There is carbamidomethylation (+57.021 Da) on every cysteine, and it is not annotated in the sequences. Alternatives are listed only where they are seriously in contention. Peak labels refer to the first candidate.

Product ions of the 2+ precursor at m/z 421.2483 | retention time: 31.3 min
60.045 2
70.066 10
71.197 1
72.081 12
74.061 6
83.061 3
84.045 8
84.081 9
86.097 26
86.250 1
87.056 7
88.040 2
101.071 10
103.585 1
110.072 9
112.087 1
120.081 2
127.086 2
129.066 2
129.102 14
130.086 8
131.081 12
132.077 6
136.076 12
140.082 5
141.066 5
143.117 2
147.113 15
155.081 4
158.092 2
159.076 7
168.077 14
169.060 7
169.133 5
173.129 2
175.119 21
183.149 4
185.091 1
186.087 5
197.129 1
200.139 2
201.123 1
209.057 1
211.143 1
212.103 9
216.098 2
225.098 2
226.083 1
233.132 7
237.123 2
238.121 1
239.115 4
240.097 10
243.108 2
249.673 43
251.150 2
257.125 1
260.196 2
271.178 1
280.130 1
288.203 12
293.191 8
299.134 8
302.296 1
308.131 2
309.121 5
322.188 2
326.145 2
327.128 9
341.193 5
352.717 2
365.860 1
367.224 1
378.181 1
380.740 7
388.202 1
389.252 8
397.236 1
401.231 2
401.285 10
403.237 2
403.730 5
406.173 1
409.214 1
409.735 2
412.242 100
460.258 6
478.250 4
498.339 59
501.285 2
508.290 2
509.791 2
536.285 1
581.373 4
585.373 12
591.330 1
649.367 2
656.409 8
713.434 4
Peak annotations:
* 60.05 = Imm-S
* 70.07 = Imm-P
* 84.05 = Imm-Q-NH3
* 86.10 = Imm-L/I
* 101.07 = a1
* 112.09 = Imm-R-NH3
* 129.07 = internal-GA
* 131.08 = internal-AS-CO
* 141.07 = internal-AS-H2O
* 158.09 = a2
* 159.08 = internal-AS
* 168.08 = b2-H2O
* 169.06 = b2-NH3
* 175.12 = y1
* 183.15 = internal-PI-CO
* 185.09 = internal-SP
* 186.09 = b2
* 211.14 = internal-PI
* 216.10 = internal-GAS
* 239.12 = b3-H2O
* 240.10 = b3-NH3
* 249.67 = y4^2+
* 257.13 = b3
* 271.18 = y2-NH3
* 288.20 = y2
* 293.19 = y5^2+
* 326.15 = b4-H2O
* 327.13 = b4-NH3
* 401.29 = y3
* 412.24 = p-H2O^2+
* 498.34 = y4
* 536.29 = b6-H2O
* 585.37 = y5
* 649.37 = b7-H2O
* 656.41 = y6
* 713.43 = y7
Possible sequences:
1) QGASPILR, probability 0.99
Formula: C36H64N12O11 | Calculated monoisotopic mass: 840.4818 Da | Error: +0.4 ppm | Matched intensity: 64% | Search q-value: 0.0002 | Source protein: Calcium-activated chloride channel regulator 1 (CLCA1, A8K7I4) | Protein positions: 616-623 | Organism: Homo sapiens | Stretches of unproven order: none

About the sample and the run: Peptides were generated by digestion with trypsin.